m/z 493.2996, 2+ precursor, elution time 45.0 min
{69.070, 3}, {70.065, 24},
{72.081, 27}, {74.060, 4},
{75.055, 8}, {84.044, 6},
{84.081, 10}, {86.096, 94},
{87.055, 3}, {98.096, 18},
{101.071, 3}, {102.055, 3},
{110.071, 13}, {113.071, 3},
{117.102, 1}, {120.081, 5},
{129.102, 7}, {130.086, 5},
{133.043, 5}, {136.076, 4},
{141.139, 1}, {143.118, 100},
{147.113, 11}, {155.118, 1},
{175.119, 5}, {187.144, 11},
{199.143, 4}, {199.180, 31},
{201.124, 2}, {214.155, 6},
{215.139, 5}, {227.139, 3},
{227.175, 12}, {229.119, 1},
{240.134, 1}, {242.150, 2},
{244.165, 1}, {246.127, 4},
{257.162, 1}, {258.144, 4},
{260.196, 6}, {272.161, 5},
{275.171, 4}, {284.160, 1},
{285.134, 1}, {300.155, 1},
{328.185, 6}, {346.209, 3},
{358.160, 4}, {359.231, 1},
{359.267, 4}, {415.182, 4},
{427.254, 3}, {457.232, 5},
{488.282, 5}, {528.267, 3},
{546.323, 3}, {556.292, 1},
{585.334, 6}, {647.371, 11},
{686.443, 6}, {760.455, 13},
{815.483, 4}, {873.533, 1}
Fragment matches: [(72.081, "V immonium"), (84.044, "E-H2O immonium"), (84.081, "K-NH3 immonium"), (86.096, "L/I immonium"), (102.055, "E immonium"), (129.102, "y1-H2O"), (130.086, "y1-NH3"), (143.118, "a1"), (147.113, "y1"), (199.143, "internal VV"), (201.124, "internal DL-CO"), (229.119, "internal DL"), (260.196, "y2"), (272.161, "a2"), (300.155, "b2"), (328.185, "internal DLV"), (358.160, "internal EDL"), (359.267, "y3"), (415.182, "b3"), (427.254, "internal DLVV"), (457.232, "internal EDLV"), (528.267, "b4"), (686.443, "y6"), (815.483, "y7")]
Best match: (+57.02)-IEDLVVIK
Match probability: 75%
Runners-up: something unlisted (prob. 25%)

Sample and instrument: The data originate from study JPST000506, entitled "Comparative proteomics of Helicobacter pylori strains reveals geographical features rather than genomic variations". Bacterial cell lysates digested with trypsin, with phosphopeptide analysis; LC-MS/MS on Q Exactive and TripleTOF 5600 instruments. Experimental condition: organism: Helicobacter pylori. Digestion enzyme: trypsin.